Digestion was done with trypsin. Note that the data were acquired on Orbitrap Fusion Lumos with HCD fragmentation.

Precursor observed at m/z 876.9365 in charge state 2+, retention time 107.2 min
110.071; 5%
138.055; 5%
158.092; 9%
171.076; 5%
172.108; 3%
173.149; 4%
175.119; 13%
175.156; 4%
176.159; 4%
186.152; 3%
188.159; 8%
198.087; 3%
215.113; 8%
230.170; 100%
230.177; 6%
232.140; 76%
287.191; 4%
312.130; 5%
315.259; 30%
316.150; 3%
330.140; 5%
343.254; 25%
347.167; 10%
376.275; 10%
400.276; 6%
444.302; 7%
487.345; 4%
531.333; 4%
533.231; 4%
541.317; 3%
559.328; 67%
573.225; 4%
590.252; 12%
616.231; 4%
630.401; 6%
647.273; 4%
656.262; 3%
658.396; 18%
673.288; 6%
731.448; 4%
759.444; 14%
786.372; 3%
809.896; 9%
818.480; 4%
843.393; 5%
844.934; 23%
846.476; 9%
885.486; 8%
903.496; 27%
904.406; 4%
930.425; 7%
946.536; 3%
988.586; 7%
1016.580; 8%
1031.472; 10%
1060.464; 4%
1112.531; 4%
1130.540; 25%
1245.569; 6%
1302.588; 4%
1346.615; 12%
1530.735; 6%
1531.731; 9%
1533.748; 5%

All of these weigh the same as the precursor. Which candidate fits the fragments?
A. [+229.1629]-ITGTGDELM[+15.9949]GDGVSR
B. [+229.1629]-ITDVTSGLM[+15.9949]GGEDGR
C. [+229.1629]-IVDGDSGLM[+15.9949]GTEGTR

Option B.

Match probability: 0.99
Ion assignments: y1 = 175.119, y2 = 232.140, y3 = 347.167, y5 = 533.231, y6 = 590.252, b1 = 343.254, b2 = 444.302, b3 = 559.328, b4 = 658.396, b5 = 759.444, b6 = 846.476, b7 = 903.496, b8 = 1016.580, y1-NH3 = 158.092, y2-NH3 = 215.113, y3-NH3 = 330.140, y6-NH3 = 573.225, y7-CH4SO = 673.288, y8-CH4SO = 786.372, y9-CH4SO = 843.393, y10-CH4SO = 930.425, y11-CH4SO = 1031.472, y12-CH4SO = 1130.540, y13-CH4SO = 1245.569, y14-CH4SO = 1346.615, b3-H2O = 541.317, b7-H2O = 885.486, a1 = 315.259, a3 = 531.333, a4 = 630.401, a5 = 731.448, a6 = 818.480, a8 = 988.586, parent-CH4SO++ = 844.934, int(TDV) = 316.150, tag ion = 230.170